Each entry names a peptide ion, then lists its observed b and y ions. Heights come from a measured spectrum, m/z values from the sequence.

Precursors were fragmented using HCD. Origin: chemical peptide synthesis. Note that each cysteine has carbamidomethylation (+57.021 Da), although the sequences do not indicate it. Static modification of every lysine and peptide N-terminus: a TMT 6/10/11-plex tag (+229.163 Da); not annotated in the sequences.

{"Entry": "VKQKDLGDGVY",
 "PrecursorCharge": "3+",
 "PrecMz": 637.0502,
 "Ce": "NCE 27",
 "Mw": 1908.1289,
 "peaks": [[182.0812,60,"y1"],[281.1496,7,"y2"],[329.2386,7,"b1"],[343.7519,13,"b2++"],[407.7812,7,"b3++"],[586.4102,7,"b4++"],[623.3035,20,"y6"],[643.9236,100,"b5++"],[700.4656,13,"b6++"],[728.9764,7,"b7++"],[786.4899,33,"b8++"],[790.9561,13,"y10++"],[815.0005,73,"b9++"],[864.5348,87,"b10++"]]}

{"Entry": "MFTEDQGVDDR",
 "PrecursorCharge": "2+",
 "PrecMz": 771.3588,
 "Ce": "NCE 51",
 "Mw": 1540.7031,
 "peaks": [[175.1190,100,"y1"],[290.1459,63,"y2"],[361.2107,45,"b1"],[405.1729,2,"y3"],[508.2791,21,"b2"],[561.2627,2,"y5"],[609.3268,10,"b3"],[689.3213,3,"y6"],[738.3694,7,"b4"],[853.3963,10,"b5"]]}

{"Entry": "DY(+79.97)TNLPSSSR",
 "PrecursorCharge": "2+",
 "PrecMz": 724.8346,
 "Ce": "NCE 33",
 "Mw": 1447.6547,
 "peaks": [[175.1190,46,"y1"],[262.1510,17,"y2"],[345.1971,37,"b1"],[349.1830,15,"y3"],[436.2150,9,"y4"],[533.2678,100,"y5"],[588.2268,10,"b2"],[646.3519,18,"y6"],[689.2745,10,"b3"],[760.3948,10,"y7"],[803.3174,49,"b4"],[861.4424,6,"y8"],[916.4015,75,"b5"],[1100.4863,2,"b7"],[1104.4722,13,"y9"],[1274.5503,8,"b9"]]}

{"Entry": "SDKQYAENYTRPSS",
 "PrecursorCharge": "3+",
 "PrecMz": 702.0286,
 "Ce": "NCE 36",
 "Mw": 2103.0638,
 "peaks": [[317.2022,13,"b1"],[395.2472,30,"b3++"],[432.2292,86,"b2"],[446.2358,58,"y4"],[459.2765,46,"b4++"],[540.8081,56,"b5++"],[547.2834,24,"y5"],[576.3267,44,"b6++"],[640.8480,56,"b7++"],[697.8694,100,"b8++"],[710.3468,15,"y6"],[779.4011,41,"b9++"],[824.3897,30,"y7"],[829.9249,24,"b10++"],[836.9282,27,"y12++"],[894.4417,10,"y13++"],[953.4323,27,"y8"],[1024.4694,30,"y9"],[1187.5327,10,"y10"]]}

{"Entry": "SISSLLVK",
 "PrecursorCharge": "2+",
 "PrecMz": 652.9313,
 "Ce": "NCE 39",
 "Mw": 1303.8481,
 "peaks": [[317.2022,69,"b1"],[376.2757,100,"y1"],[430.2863,38,"b2"],[475.3441,50,"y2"],[517.3184,26,"b3"],[588.4282,40,"y3"],[604.3503,41,"b4"],[701.5123,15,"y4"],[717.4344,57,"b5"],[788.5443,15,"y5"],[830.5185,55,"b6"],[875.5764,30,"y6"],[929.5869,25,"b7"],[988.6604,11,"y7"]]}

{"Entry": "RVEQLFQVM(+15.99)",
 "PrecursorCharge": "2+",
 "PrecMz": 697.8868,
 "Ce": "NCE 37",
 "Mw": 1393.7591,
 "peaks": [[166.0532,30,"y1"],[265.1216,14,"y2"],[371.7241,13,"b4++"],[386.2713,5,"b1"],[393.1802,1,"y3"],[428.2661,22,"b5++"],[485.3397,1,"b2"],[501.8003,40,"b6++"],[565.8296,100,"b7++"],[614.3823,13,"b3"],[615.3638,16,"b8++"],[742.4409,13,"b4"],[855.5250,17,"b5"],[1002.5934,25,"b6"],[1130.6520,24,"b7"],[1229.7203,2,"b8"]]}

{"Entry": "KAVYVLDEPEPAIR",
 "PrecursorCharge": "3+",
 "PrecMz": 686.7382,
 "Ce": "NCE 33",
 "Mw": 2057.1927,
 "peaks": [[175.1190,22,"y1"],[294.2177,8,"b1++"],[329.7362,27,"b2++"],[341.6978,8,"y6++"],[379.2704,67,"b3++"],[456.2929,70,"y4"],[460.8021,92,"b4++"],[510.3363,83,"b5++"],[566.8784,35,"b6++"],[585.3355,2,"y5"],[587.4281,5,"b1"],[624.3918,100,"b7++"],[658.4652,5,"b2"],[682.3882,70,"y6"],[688.9131,58,"b8++"],[737.4395,5,"b9++"],[757.5336,5,"b3"],[801.9608,20,"b10++"],[811.4308,32,"y7"],[920.5970,8,"b4"],[926.4578,22,"y8"],[1019.6653,5,"b5"],[1039.5419,18,"y9"],[1138.6102,8,"y10"],[1247.7764,2,"b7"],[1301.6736,8,"y11"]]}

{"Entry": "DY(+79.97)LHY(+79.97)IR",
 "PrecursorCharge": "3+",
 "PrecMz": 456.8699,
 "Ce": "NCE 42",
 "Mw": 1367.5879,
 "peaks": [[175.1190,44,"y1"],[288.2030,23,"y2"],[334.6494,28,"y4++"],[345.1971,100,"b1"],[391.1915,1,"y5++"],[419.6885,15,"b4++"],[531.2327,64,"y3"],[541.2034,5,"b5++"],[588.2268,52,"b2"],[668.2916,36,"y4"],[701.3109,17,"b3"],[781.3757,5,"y5"],[838.3698,1,"b4"]]}

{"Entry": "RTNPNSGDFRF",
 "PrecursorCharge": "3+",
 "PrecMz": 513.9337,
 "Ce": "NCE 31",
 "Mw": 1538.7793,
 "peaks": [[166.0863,2,"y1"],[301.1846,3,"b3++"],[322.1874,12,"y2"],[406.7325,3,"b5++"],[450.2485,2,"b6++"],[469.2558,38,"y3"],[478.7592,2,"b7++"],[536.2726,100,"b8++"],[601.3619,2,"b3"],[609.8069,3,"b9++"],[641.3042,3,"y5"],[728.3362,5,"y6"],[842.3792,2,"y7"],[939.4319,3,"y8"]]}

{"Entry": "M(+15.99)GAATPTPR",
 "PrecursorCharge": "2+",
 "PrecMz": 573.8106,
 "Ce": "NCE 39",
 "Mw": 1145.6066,
 "peaks": [[175.1190,50,"y1"],[272.1717,37,"y2"],[357.2007,7,"y7++"],[377.2056,18,"b1"],[470.2722,51,"y4"],[505.2642,9,"b3"],[571.3198,12,"y5"],[576.3013,10,"b4"],[642.3569,13,"y6"],[677.3490,43,"b5"],[713.3940,21,"y7"],[770.4155,100,"y8"],[875.4494,24,"b7"]]}

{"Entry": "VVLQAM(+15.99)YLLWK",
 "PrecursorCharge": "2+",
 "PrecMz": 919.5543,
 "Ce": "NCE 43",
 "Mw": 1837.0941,
 "peaks": [[329.2386,100,"b1"],[376.2757,46,"y1"],[428.3070,80,"b2"],[541.3911,42,"b3"],[562.3550,45,"y2"],[669.4497,39,"b4"],[675.4391,21,"y3"],[740.4868,25,"b5"],[788.5232,9,"y4"],[887.5222,7,"b6"],[951.5865,5,"y5"],[1050.5856,2,"b7"]]}

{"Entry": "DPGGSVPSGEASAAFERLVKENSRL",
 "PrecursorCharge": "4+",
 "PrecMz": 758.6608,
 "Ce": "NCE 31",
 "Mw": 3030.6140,
 "peaks": [[345.1971,20,"b1"],[643.3249,40,"b5"],[742.3933,47,"b6"],[764.0833,100,"y19+++"],[896.4820,13,"y24+++"],[925.0283,7,"y14++"],[960.5469,7,"y15++"],[1097.0948,7,"y18++"],[1145.6212,40,"y19++"]]}

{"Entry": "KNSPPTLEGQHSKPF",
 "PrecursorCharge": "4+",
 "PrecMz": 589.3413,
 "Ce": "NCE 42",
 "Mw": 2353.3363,
 "peaks": [[166.0863,19,"y1"],[263.1390,44,"y2"],[294.2177,17,"b1++"],[351.2392,21,"b2++"],[394.7552,86,"b3++"],[422.7476,8,"y5++"],[443.2816,13,"b4++"],[515.2876,5,"y7++"],[542.3318,100,"b6++"],[549.9788,7,"b11+++"],[587.4281,7,"b1"],[598.8738,37,"b7++"],[620.3969,17,"y3"],[663.3951,32,"b8++"],[691.9058,27,"b9++"],[707.4290,42,"y4"],[755.9351,13,"b10++"],[788.5031,15,"b3"],[844.4879,8,"y5"],[1083.6562,5,"b6"]]}

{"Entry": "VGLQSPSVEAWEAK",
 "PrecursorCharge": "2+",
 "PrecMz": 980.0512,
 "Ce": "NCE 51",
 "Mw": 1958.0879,
 "peaks": [[329.2386,58,"b1"],[376.2757,14,"y1"],[386.2601,100,"b2"],[447.3128,11,"y2"],[499.3441,35,"b3"],[576.3555,3,"y3"],[627.4027,19,"b4"],[714.4348,7,"b5"],[898.5195,2,"b7"]]}